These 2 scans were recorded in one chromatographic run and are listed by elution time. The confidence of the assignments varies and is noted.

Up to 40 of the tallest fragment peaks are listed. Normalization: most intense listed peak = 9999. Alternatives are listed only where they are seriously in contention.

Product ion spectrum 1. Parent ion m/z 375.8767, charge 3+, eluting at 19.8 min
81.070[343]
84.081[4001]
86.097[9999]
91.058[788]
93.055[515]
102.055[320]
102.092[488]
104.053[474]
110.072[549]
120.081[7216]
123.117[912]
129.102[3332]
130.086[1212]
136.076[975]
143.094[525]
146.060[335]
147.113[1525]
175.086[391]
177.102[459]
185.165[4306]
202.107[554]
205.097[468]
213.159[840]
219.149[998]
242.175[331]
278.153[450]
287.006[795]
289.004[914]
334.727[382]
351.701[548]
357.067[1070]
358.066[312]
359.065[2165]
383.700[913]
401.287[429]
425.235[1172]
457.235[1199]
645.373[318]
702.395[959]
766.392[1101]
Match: no reliable match
Neutral mass: 1124.608 Da

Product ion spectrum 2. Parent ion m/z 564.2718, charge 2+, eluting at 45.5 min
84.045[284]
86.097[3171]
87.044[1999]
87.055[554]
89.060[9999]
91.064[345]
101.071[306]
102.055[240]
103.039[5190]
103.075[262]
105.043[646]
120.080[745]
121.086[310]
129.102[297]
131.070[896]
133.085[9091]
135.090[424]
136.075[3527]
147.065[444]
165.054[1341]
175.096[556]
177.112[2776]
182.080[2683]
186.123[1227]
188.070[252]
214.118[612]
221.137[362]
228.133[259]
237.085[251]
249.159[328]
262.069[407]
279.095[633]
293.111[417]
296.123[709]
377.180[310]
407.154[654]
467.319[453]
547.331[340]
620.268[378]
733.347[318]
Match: NVYENIVNY (strong)
Monoisotopic mass: 1126.5295 Da
Matched intensity: 28%
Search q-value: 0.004
Neutral mass: 1126.529 Da
Ions assigned:
84.045[284] imm E-18
86.097[3171] imm L/I
87.044[1999] unassigned
87.055[554] a1
89.060[9999] unassigned
91.064[345] unassigned
101.071[306] unassigned
102.055[240] imm E
103.039[5190] unassigned
103.075[262] unassigned
105.043[646] unassigned
120.080[745] unassigned
121.086[310] unassigned
129.102[297] unassigned
131.070[896] unassigned
133.085[9091] unassigned
135.090[424] unassigned
136.075[3527] imm Y
147.065[444] unassigned
165.054[1341] unassigned
175.096[556] unassigned
177.112[2776] unassigned
182.080[2683] y1
186.123[1227] a2
188.070[252] unassigned
214.118[612] b2
221.137[362] unassigned
228.133[259] unassigned
237.085[251] unassigned
249.159[328] unassigned
262.069[407] unassigned
279.095[633] y2-17
293.111[417] unassigned
296.123[709] y2
377.180[310] b3
407.154[654] internal YEN
467.319[453] unassigned
547.331[340] unassigned
620.268[378] b5
733.347[318] b6

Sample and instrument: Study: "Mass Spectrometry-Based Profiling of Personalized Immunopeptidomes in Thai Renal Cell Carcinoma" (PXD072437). Sample source (organism): Homo sapiens. Conditions of this sample: material: kidney tumour tissue; clinical group: renal cell carcinoma; extract: HLA class I immunopeptides (W6/32 immunoprecipitation); fraction: 3. Enzyme: none (no digestion step). Tandem mass spectra were obtained on Q Exactive HF.